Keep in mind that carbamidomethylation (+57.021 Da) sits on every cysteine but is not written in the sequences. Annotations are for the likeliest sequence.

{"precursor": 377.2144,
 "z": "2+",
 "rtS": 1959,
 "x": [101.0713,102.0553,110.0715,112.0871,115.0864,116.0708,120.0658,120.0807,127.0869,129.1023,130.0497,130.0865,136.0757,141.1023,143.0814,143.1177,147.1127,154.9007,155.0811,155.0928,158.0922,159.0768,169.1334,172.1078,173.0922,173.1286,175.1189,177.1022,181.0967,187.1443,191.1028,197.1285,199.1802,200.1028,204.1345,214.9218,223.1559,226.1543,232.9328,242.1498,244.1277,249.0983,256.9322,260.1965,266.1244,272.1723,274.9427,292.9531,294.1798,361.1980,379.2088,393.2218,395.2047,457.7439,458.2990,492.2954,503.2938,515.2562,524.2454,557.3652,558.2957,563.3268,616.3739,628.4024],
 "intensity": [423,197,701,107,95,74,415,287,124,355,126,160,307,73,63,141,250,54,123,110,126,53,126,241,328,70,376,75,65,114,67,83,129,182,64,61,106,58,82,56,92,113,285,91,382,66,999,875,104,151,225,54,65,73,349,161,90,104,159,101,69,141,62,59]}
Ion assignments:
* 120.0658 = y1
* 191.1028 = y2
* 616.3739 = y6
* 266.1244 = b2
* 379.2088 = b3
* 492.2954 = b4
* 563.3268 = b5
* 102.0553 = y1-H2O
* 173.0922 = y2-H2O
* 244.1277 = y3-H2O
* 249.0983 = b2-NH3
* 361.1980 = b3-H2O
* 101.0713 = imm. Q
* 110.0715 = imm. H
Proposed sequence: HQLIAAT - high
Mods: none | Elemental formula: C33H56N10O10 | Error: -5.1 ppm | Bond coverage: 6 of 6 | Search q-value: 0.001 | Taxon: Chlorella vulgaris | Observed mass: 752.414 Da | Residues whose order the peaks leave open: none

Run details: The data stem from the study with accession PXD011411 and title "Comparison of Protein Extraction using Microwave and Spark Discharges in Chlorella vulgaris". The sample material stems from Chlorella vulgaris. Sample conditions: material: whole cells; treatment: spark discharge; extract: pellet; time: directly processed. Enzymatic digestion was performed using trypsin. Instrument and fragmentation method: Q Exactive, HCD.